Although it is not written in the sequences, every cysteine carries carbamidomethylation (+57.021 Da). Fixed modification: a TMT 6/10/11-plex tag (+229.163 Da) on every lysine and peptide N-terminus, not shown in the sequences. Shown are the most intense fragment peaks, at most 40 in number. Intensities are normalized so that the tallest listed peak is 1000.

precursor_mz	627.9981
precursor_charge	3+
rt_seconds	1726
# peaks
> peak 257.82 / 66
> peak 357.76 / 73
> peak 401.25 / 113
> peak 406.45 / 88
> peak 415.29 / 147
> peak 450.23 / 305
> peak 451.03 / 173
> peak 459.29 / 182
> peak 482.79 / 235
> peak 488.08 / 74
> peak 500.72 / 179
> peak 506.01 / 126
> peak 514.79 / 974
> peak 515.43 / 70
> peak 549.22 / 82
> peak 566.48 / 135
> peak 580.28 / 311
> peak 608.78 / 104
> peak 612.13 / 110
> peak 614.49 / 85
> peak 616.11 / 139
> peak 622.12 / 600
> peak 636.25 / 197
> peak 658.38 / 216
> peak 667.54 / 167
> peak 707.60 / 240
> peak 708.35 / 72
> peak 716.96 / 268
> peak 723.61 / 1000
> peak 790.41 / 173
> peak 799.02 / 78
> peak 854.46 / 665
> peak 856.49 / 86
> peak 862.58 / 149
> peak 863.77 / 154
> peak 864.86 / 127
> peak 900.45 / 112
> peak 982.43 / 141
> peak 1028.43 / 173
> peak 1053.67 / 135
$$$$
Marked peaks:
b_5++ 415.29
y_3 450.23
y_8-H2O++ 482.79
b_7-H2O++ 506.01
b_7++ 514.79
b_2 515.43
y_4 549.22
b_8++ 580.28
precursor-H2O+++ 622.12
y_5 636.25
b_10-H2O++ 658.38
b_10++ 667.54
b_11++ 716.96
y_6 723.61
b_12++ 790.41
y_7 or b_13++ 854.46
b_6 900.45
y_8 982.43
b_7 1028.43
y_9 1053.67
Call: RENLSAQMSSVFQR
ID confidence: very strong, 99%
Lower-ranked matches: none close
Mods: only the fixed ones; Chemical formula: C76[13C]4H133N24[15N]O25S; Error: -0.3 ppm; Cleavages seen: 9 of 13; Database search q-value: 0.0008; Protein: Exportin-4 (Xpo4, Q9ESJ0); Protein positions: 212-225; Residues the ladder does not order: R1-E2, N3-S5, Q13-R14

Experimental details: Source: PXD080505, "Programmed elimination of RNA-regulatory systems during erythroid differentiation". Species listed for the study: Homo sapiens and Mus musculus. Sample conditions: material: sorted blood reticulocytes; method: TMT multiplexed, SPS-MS3 with FAIMS; fraction: BPRP fraction 09. Proteins were proteolysed with trypsin. Spectra were acquired by CID fragmentation. Fragments were measured at unit resolution, so match them within 0.5 m/z.